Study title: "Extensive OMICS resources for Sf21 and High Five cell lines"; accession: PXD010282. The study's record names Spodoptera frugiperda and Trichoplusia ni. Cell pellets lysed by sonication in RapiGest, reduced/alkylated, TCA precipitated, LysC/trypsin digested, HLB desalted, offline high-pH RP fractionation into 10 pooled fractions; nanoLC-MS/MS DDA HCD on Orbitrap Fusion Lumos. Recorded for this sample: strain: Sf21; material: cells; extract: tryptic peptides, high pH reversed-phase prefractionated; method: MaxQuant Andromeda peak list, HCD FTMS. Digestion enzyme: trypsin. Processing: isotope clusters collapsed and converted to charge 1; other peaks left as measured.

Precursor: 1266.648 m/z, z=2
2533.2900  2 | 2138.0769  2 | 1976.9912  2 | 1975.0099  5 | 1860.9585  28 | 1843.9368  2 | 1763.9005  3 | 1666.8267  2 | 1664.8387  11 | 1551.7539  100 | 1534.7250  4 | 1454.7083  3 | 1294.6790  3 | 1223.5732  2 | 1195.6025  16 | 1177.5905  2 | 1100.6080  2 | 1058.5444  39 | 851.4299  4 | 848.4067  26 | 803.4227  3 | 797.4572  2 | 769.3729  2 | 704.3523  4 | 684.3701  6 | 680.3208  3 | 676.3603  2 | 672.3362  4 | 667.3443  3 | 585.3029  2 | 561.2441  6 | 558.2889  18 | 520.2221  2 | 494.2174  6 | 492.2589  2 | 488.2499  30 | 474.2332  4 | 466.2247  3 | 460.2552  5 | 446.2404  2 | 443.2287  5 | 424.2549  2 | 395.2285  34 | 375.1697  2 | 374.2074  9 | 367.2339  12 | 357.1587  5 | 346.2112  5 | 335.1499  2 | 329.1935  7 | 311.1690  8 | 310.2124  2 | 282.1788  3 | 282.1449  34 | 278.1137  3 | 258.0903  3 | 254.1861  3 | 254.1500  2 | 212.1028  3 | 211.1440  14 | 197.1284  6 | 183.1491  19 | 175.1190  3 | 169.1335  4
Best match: [Acetyl]-AAPIYNPVIPC[Carbamidomethyl]VHPIPAGMYPGR (confident, 99%)
Monoisotopic mass: 2531.2817 Da; Cleavages seen: 16 of 22; Protein: Galectin (LOC118278601, A0A9R0F5E5); Protein positions: 2-24; Taxon: Spodoptera frugiperda
Annotation:
y1: 175.1190
y3: 329.1935
y4: 492.2589
y6: 680.3208
y8: 848.4067
y10: 1058.5444
y11: 1195.6025
y12: 1294.6790
y13: 1454.7083
y14: 1551.7539
y15: 1664.8387
y16: 1763.9005
y17: 1860.9585
y18: 1975.0099
y19: 2138.0769
b3: 282.1449
b4: 395.2285
b5: 558.2889
b6: 672.3362
y14-NH3: 1534.7250
y17-NH3: 1843.9368
b8-NH3: 851.4299
a3: 254.1500
a4: 367.2339
internal PV-CO: 169.1335
internal PI-CO: 183.1491
internal PV: 197.1284
internal PI: 211.1440
internal NP: 212.1028
internal PC[Carbamidomethyl]: 258.0903
internal YN: 278.1137
internal API: 282.1788
internal PVI: 310.2124
internal NPV: 311.1690
internal PC[Carbamidomethyl]V: 357.1587
internal PIY: 374.2074
internal NPVI: 424.2549
internal YNPV: 474.2332
internal PIYN: 488.2499
internal PC[Carbamidomethyl]VH: 494.2174
internal PAGMY: 520.2221
internal PIYNP: 585.3029
internal PIYNPV: 684.3701
internal PC[Carbamidomethyl]VHPI: 704.3523